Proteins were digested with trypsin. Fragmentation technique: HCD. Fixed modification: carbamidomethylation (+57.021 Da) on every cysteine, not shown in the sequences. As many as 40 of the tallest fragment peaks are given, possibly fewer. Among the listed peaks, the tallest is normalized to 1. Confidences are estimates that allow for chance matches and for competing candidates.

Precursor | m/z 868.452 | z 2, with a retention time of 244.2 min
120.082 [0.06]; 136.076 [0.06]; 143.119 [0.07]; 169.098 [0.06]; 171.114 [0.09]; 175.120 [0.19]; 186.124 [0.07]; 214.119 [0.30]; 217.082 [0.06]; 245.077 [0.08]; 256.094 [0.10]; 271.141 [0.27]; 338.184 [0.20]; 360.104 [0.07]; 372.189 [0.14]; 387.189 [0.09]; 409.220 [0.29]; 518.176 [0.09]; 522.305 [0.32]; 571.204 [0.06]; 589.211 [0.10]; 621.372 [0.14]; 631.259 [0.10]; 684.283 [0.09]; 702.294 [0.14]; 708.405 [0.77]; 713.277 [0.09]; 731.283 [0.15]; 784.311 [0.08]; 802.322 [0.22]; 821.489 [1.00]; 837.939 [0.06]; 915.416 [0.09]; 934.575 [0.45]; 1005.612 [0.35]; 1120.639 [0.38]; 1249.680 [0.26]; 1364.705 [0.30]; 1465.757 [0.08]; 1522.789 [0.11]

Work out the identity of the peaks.
175.120 = y1; 338.184 = y2; 409.220 = y3; 522.305 = y4; 621.372 = y5; 708.405 = y6; 821.489 = y7; 934.575 = y8; 1005.612 = y9; 1120.639 = y10; 1249.680 = y11; 1364.705 = y12; 1465.757 = y13; 1522.789 = y14; 214.119 = b2; 271.141 = b3; 372.189 = b4; 731.283 = b7; 802.322 = b8; 915.416 = b9; 713.277 = b7-18; 784.311 = b8-18; 186.124 = a2; 143.119 = internal LG-28; 171.114 = internal LG; 217.082 = internal TD; 245.077 = internal DE; 360.104 = internal DED; 387.189 = internal LGTD; 136.076 = imm. Y

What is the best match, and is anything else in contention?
{"[Carbamyl]-GLGTDEDAIISVLAYR": "99%"}